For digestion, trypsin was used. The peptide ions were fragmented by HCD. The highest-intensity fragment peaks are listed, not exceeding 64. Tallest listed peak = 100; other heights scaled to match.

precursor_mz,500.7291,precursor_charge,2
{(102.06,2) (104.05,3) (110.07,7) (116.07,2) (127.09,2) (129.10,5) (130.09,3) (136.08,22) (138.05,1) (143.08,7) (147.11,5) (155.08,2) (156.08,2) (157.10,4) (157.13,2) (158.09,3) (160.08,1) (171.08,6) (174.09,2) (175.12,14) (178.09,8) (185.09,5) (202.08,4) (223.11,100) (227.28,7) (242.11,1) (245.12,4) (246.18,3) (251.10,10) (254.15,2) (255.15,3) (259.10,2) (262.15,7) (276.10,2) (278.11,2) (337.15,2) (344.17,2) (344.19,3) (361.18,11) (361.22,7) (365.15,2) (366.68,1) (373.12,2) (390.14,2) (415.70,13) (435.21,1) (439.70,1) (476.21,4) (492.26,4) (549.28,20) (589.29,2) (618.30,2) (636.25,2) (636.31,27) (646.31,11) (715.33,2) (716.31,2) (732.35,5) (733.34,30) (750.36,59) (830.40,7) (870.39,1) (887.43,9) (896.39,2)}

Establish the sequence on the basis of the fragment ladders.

From precursor m/z 500.7291 and charge 2+, the neutral mass comes to 999.444 Da.

We read the y series from the C-terminus, starting from water plus a proton (19.018):
y1 175.12: +156.10 = R
y2 262.15: +87.03 = S
y3 361.22: +99.07 = V
y4 492.26: +131.04 = M
y5 549.28: +57.02 = G
y6 636.31: +87.03 = S
y7 750.36: +114.05 = N
Mass difference, last y ion to MH+: 250.09 = possibly C + F, or S + Y

Series: b; read from: N-terminus; start: a proton (1.007):
b2 251.10: +250.09 = possibly C + F, or S + Y
b3 365.15: +114.05 = N

Partial sequence: [250.09 Da]NSGMVSR.

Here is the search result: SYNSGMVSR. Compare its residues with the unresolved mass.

SY weighs 250.095, for the gap of 250.09.
Calculated mass 999.444 Da; observed 999.444 Da.

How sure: 0.99
Explained peaks:
| m/z | ion |
|---|---|
| 104.05 | imm M |
| 136.08 | imm Y |
| 158.09 | y1-NH3 |
| 174.09 | int NS-CO |
| 175.12 | y1 |
| 202.08 | int NS |
| 223.11 | a2 |
| 245.12 | y2-NH3 |
| 251.10 | b2 |
| 259.10 | int NSG |
| 262.15 | y2 |
| 276.10 | int SGM |
| 278.11 | int YN |
| 337.15 | a3 |
| 344.19 | y3-NH3 |
| 361.22 | y3 |
| 365.15 | b3 |
| 366.68 | y7-H2O^2 |
| 390.14 | int NSGM |
| 492.26 | y4 |
| 549.28 | y5 |
| 618.30 | y6-H2O |
| 636.31 | y6 |
| 732.35 | y7-H2O |
| 750.36 | y7 |
| 896.39 | y8-NH3 |